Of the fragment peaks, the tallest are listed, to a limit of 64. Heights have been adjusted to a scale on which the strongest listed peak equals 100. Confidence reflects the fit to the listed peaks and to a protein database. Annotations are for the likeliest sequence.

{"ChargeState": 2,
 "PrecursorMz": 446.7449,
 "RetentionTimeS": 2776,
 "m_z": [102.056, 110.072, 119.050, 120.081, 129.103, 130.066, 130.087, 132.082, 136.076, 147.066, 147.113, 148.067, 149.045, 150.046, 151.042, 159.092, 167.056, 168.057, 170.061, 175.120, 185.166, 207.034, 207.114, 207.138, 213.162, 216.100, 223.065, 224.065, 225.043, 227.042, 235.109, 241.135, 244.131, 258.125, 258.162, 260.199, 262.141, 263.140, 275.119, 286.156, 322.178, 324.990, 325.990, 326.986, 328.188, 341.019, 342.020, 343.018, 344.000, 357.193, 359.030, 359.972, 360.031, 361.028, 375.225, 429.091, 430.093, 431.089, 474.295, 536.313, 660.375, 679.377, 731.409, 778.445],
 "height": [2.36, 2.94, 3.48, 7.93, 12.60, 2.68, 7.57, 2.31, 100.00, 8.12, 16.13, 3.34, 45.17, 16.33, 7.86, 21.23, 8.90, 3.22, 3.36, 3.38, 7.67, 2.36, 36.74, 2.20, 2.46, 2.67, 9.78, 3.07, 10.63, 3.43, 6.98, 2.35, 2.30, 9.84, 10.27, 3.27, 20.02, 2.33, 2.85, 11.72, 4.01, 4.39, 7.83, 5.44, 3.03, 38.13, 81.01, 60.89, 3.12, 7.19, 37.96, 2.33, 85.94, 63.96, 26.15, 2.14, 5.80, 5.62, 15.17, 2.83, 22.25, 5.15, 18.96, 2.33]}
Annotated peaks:
mz,ion
147.113,y1 +K
260.199,y2 +L
536.313,y4 +EF
778.445,y6 +EL
129.103,y1-H2O
130.087,y1-NH3
216.100,a2
102.056,imm. E
120.081,imm. F
Ranked matches:
- NELEFLK 90%
Formula: C41H65N9O13
Matched intensity: 6%
Cleavages seen: 4 of 6
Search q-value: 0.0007
Protein: LAS seventeen-binding protein 1 (LSB1, P53281)

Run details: The sample analysed here came from Saccharomyces cerevisiae. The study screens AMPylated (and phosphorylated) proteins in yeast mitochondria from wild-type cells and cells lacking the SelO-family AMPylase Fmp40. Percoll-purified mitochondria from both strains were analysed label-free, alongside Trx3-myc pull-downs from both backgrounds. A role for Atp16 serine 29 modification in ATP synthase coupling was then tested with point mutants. Conditions of this sample: material: mitochondria; genotype: fmp40 deletion; method: Orbitrap Exploris 480, DDA positive mode. Digestion enzyme: trypsin. MS/MS fragmentation: HCD.